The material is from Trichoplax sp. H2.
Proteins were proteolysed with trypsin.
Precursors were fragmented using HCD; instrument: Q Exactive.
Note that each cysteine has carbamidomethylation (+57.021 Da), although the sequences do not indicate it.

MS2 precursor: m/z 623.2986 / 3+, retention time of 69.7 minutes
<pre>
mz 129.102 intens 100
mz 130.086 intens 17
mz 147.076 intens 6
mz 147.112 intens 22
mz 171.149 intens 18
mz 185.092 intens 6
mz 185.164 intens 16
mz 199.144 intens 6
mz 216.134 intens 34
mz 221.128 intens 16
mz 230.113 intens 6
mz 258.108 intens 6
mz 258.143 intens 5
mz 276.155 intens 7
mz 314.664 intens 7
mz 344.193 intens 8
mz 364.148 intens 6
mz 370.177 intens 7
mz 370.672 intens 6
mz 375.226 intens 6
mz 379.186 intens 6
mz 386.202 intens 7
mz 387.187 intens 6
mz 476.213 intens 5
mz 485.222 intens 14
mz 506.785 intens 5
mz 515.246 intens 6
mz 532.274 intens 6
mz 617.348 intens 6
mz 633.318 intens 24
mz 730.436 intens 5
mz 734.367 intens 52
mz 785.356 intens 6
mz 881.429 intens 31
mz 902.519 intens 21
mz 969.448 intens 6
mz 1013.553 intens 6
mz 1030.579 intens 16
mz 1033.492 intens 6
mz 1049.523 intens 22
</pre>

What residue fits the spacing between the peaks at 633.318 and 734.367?
gap=101.049; residue=threonine (T); residue mass=101.048

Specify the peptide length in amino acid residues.
A total of 15 residues.

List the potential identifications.
KHENFETTFTTQQEK
Assignment confidence: 0.99
Other possibilities: none found

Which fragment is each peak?
147.112  y1
276.155  y2
532.274  y4
633.318  y5
734.367  y6
881.429  y7
785.356  b6
129.102  y1-H2O
130.086  y1-NH3
258.143  y2-H2O
386.202  y3-H2O
387.187  y3-NH3
515.246  y4-NH3
969.448  b8-H2O
485.222  b8-H2O^2